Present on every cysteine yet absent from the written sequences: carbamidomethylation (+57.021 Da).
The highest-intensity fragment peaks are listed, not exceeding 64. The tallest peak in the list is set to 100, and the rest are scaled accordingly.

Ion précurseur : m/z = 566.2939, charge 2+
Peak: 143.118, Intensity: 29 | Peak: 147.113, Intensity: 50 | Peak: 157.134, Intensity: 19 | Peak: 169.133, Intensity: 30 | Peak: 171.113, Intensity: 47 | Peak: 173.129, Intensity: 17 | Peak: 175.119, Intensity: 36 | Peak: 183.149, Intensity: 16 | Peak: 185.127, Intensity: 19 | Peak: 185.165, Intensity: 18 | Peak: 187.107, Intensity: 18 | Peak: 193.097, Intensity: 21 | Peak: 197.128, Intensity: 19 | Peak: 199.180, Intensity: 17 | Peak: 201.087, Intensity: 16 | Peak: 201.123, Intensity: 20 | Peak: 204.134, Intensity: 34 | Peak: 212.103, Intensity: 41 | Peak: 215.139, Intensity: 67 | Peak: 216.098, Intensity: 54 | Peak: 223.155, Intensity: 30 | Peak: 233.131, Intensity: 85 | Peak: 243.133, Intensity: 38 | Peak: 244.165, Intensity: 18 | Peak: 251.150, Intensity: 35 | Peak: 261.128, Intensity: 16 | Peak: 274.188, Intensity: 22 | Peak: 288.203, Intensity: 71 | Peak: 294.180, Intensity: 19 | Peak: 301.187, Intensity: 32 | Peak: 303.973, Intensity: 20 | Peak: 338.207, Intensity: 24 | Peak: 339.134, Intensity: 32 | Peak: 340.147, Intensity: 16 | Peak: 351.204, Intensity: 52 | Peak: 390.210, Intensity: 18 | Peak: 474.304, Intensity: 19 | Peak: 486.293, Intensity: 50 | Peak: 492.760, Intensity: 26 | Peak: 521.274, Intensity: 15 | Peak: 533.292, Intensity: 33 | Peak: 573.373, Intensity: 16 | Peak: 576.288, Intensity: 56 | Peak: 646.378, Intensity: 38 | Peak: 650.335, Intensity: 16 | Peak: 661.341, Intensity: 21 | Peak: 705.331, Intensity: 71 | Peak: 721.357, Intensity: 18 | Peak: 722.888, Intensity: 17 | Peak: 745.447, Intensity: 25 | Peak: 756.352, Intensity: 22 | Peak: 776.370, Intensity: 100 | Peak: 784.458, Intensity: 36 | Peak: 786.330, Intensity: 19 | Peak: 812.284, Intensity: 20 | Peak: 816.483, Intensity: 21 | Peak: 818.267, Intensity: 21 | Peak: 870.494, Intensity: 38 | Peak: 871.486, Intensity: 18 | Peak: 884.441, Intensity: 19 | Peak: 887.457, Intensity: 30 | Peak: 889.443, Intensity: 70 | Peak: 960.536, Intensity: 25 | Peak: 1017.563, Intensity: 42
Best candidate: ELLAEWQSR
Reliability: 0.99
Alternative assignments: none in contention
Modified residues: none
Calculated mass: 1130.5720 Da
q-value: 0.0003
Taxon: Bos taurus
Peaks accounted for: 776.370 y6, 705.331 y5, 889.443 y7, 215.139 a2, 576.288 y4, 243.133 b2, 175.119 y1, 492.760 y8-H2O^2+, 338.207 b3-H2O, 390.210 y3

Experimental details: Species: Bos taurus. Conditions of this sample: material: testes parenchyma. The protein sample was treated with trypsin for digestion. MS2 spectra: HCD, acquired on Q Exactive.